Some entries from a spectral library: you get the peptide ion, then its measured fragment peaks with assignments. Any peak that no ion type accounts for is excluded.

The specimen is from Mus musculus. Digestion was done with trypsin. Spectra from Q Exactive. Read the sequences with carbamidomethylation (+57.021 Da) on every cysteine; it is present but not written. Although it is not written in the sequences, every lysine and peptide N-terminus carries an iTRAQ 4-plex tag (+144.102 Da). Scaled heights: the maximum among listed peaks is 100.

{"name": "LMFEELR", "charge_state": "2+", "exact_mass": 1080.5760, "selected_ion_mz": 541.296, "ions": {"102.055": [5, "E immonium"], "104.053": [5, "M immonium"], "112.087": [4, "R-NH3 immonium"], "120.081": [11, "F immonium"], "145.109": [39, "intact tag"], "158.092": [18, "y_1-NH3"], "175.119": [62, "y_1"], "215.139": [3, "int(EL-CO)"], "230.198": [14, "a_1"], "243.134": [3, "int(EL)"], "249.123": [4, "int(FE-CO)"], "251.121": [6, "int(MF-CO)"], "258.193": [23, "b_1"], "259.092": [6, "int(EE)"], "271.176": [15, "y_2-NH3"], "277.118": [9, "int(FE)"], "279.116": [6, "int(MF)"], "288.203": [78, "y_2"], "354.167": [2, "int(EEL-H2O)"], "372.176": [3, "int(EEL)"], "389.234": [16, "b_2"], "400.216": [4, "y_3-NH3"], "406.161": [12, "int(FEE)"], "408.159": [6, "int(MFE)"], "417.245": [19, "y_3"], "508.309": [9, "a_3"], "519.245": [2, "int(FEEL)"], "529.263": [3, "y_4-NH3"], "536.303": [18, "b_3"], "537.202": [8, "int(MFEE)"], "546.288": [13, "y_4"], "637.349": [6, "a_4"], "665.345": [28, "b_4"], "676.328": [4, "y_5-NH3"], "693.357": [40, "y_5"], "766.395": [4, "a_5"], "794.388": [27, "b_5"], "807.372": [4, "y_6-NH3"], "824.397": [100, "y_6"]}}
Estimated confidence: very high

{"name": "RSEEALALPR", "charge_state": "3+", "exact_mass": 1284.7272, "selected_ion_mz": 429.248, "ions": {"102.055": [9, "E immonium"], "112.087": [13, "R-NH3 immonium"], "145.108": [50, "intact tag"], "158.092": [24, "y_1-NH3"], "175.119": [100, "y_1"], "255.145": [56, "y_2-NH3"], "259.148": [20, "b_3^2"], "272.171": [43, "y_2"], "323.667": [48, "b_4^2"], "359.186": [27, "b_5^2"], "385.255": [21, "y_3"], "442.242": [9, "b_7-H2O^2"], "456.293": [90, "y_4"], "500.259": [10, "b_3-NH3"], "517.284": [12, "b_3"], "569.377": [21, "y_5"], "618.333": [16, "a_4"], "629.302": [9, "b_4-NH3"], "640.416": [8, "y_6"], "646.328": [49, "b_4"], "689.372": [10, "a_5"], "717.365": [39, "b_5"], "802.457": [9, "a_6"], "830.450": [10, "b_6"]}}
Estimated confidence: very high

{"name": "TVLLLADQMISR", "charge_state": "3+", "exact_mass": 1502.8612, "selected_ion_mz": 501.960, "ions": {"101.071": [4, "Q immonium"], "104.053": [3, "M immonium"], "145.108": [15, "intact tag"], "157.134": [5, "int(LA-CO)"], "158.092": [6, "y_1-NH3"], "159.077": [4, "int(AD-CO)"], "175.119": [23, "y_1"], "185.129": [4, "int(LA)"], "187.071": [5, "int(AD)"], "201.124": [3, "int(IS)"], "218.161": [4, "a_1"], "244.093": [13, "int(DQ)"], "245.124": [9, "y_2-NH3"], "246.157": [17, "b_1"], "262.151": [18, "y_2"], "308.665": [6, "y_5-H2O^2"], "315.130": [6, "int(ADQ)"], "317.230": [5, "a_2"], "345.225": [38, "b_2"], "358.208": [4, "y_3-NH3"], "375.134": [4, "int(DQM)"], "375.235": [31, "y_3"], "430.315": [18, "a_3"], "458.309": [100, "b_3"], "506.275": [34, "y_4"], "543.399": [10, "a_4"], "571.394": [68, "b_4"], "616.318": [3, "y_5-H2O"], "617.307": [22, "y_5-NH3"], "634.334": [31, "y_5"], "684.478": [14, "b_5"], "749.361": [28, "y_6"], "802.391": [3, "y_7-H2O"], "820.399": [27, "y_7"], "870.544": [3, "b_7"], "933.480": [4, "y_8"]}}
Estimated confidence: very high

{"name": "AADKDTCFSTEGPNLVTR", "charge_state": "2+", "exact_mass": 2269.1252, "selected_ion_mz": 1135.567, "ions": {"112.087": [6, "R-NH3 immonium"], "145.108": [22, "intact tag"], "175.119": [64, "y_1"], "188.150": [9, "a_1"], "212.103": [24, "int(PN)"], "216.146": [20, "b_1"], "259.140": [10, "y_2-NH3"], "269.124": [16, "int(GPN)"], "276.166": [16, "y_2"], "287.183": [13, "b_2"], "325.187": [16, "int(PNL)"], "375.234": [14, "y_3"], "382.208": [15, "int(GPNL)"], "388.230": [34, "int(DK)"], "402.212": [71, "b_3"], "574.294": [11, "int(ADKD)"], "585.336": [11, "y_5-NH3"], "633.804": [8, "b_9-H2O^2"], "646.412": [17, "a_4"], "674.408": [23, "b_4"], "684.325": [13, "b_10-H2O^2"], "699.416": [18, "y_6"], "756.437": [100, "y_7"], "757.856": [9, "b_11^2"], "777.367": [9, "b_12-H2O^2"], "789.433": [72, "b_5"], "872.471": [16, "b_6-H2O"], "885.478": [18, "y_8"], "934.967": [22, "y_15^2"], "986.529": [18, "y_9"], "992.483": [8, "y_16^2"], "1022.518": [17, "a_7"], "1050.507": [17, "b_7"], "1073.557": [45, "y_10"], "1126.554": [11, "parent-H2O^2"], "1169.581": [12, "a_8"], "1197.580": [12, "b_8"], "1220.623": [17, "y_11"], "1266.612": [8, "b_9-H2O"], "1380.647": [11, "y_12"], "1481.707": [43, "y_13"], "1514.713": [11, "b_11"], "1596.725": [15, "y_14"]}}
Estimated confidence: very high